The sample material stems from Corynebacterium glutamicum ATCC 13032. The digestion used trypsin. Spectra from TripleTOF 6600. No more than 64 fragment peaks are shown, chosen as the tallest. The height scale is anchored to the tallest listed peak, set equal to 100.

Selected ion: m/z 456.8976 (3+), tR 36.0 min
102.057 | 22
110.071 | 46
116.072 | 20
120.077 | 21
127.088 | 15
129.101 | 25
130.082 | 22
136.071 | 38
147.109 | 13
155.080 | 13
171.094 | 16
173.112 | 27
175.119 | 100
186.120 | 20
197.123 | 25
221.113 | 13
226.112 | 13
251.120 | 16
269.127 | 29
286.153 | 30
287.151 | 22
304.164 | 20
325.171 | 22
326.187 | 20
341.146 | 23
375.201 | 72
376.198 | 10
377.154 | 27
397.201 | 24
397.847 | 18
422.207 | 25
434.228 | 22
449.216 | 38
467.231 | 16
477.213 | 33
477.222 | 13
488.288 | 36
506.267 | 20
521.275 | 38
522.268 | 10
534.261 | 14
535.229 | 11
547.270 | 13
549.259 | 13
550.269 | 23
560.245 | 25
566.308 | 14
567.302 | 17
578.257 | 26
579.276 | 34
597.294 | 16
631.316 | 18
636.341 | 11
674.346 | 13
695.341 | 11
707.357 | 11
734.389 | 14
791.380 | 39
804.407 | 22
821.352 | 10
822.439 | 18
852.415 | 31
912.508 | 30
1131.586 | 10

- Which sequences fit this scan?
  EDIHTVGELAER (0.99)

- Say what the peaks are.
  * 102.057 = a1
* 110.071 = immonium H
* 175.119 = y1
* 286.153 = y2-H2O
* 304.164 = y2
* 375.201 = y3
* 467.231 = internal DIHT
* 477.213 = b4-H2O
* 488.288 = y4
* 506.267 = y9++
* 578.257 = b5-H2O
* 674.346 = y6
* 695.341 = b6